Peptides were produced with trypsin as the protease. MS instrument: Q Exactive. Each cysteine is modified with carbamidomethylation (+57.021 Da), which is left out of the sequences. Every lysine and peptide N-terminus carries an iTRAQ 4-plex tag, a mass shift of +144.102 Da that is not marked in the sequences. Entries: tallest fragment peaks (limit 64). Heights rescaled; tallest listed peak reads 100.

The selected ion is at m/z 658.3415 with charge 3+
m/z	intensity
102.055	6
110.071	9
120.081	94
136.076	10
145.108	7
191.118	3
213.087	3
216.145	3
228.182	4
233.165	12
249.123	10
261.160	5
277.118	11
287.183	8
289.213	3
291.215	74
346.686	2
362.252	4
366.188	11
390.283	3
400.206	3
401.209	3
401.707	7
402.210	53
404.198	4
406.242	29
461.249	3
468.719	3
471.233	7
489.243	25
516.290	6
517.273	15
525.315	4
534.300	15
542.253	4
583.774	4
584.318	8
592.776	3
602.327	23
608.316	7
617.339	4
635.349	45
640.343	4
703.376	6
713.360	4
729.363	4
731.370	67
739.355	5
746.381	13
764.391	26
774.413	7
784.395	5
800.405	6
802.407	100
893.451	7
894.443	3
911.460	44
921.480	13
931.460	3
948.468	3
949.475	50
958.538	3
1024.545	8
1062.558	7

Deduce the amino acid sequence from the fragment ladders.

Precursor at m/z 658.3415 and 3+, hence neutral mass 1972.003 Da.

With water plus a proton (19.018) as the starting point, the y ladder from the C-terminus reads:
y1 291.215: +272.197 = K(+144.10)
y2 406.242: +115.027 = D
y3 534.300: +128.058 = Q
y4 635.349: +101.049 = T
y5 764.391: +129.042 = E
y6 911.460: +147.069 = F
y7 1024.545: +113.085 = L/I
What remains between the final y ion and the whole peptide (MH+)? 948.46 = an unresolved gap

b series, read from the N-terminus, beginning at a proton (1.007):
b1 216.145: +215.138 = A with the terminal +144.10
b2 287.183: +71.038 = A
b3 402.210: +115.027 = perhaps D
b4 489.243: +87.033 = S
b5 602.327: +113.084 = L/I
b6 731.370: +129.043 = E
b7 802.407: +71.037 = A
b8 949.475: +147.068 = F
b9 1062.558: +113.083 = L/I

What the steps support is AA{115.027}SLEAFLFETQDK; they leave the rest open. Each L may be isoleucine.

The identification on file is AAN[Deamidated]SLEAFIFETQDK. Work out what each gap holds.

N[Deamidated] weighs 115.027, for the gap of 115.027.
Whole peptide: calculated 1972.003 Da, measured 1972.003.

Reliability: near certain, 99%
Peak labels: imm(E) = 102.055, imm(F) = 120.081, whole tag = 145.108, b1 = 216.145, FI-CO internal = 233.165, FE-CO internal = 249.123, FI internal = 261.160, FE internal = 277.118, b2 = 287.183, y1 = 291.215, b3 = 402.210, y2 = 406.242, a4 = 461.249, b4-H2O = 471.233, b4 = 489.243, y3-H2O = 516.290, y3-NH3 = 517.273, y3 = 534.300, b5-H2O = 584.318, b5 = 602.327, y4-H2O = 617.339, y4 = 635.349, a6 = 703.376, b6-H2O = 713.360, b6 = 731.370, y5-H2O = 746.381, y5 = 764.391, a7 = 774.413, b7-H2O = 784.395, b7 = 802.407, y6-H2O = 893.451, y6 = 911.460, a8 = 921.480, b8-H2O = 931.460, b8 = 949.475, y7 = 1024.545, b9 = 1062.558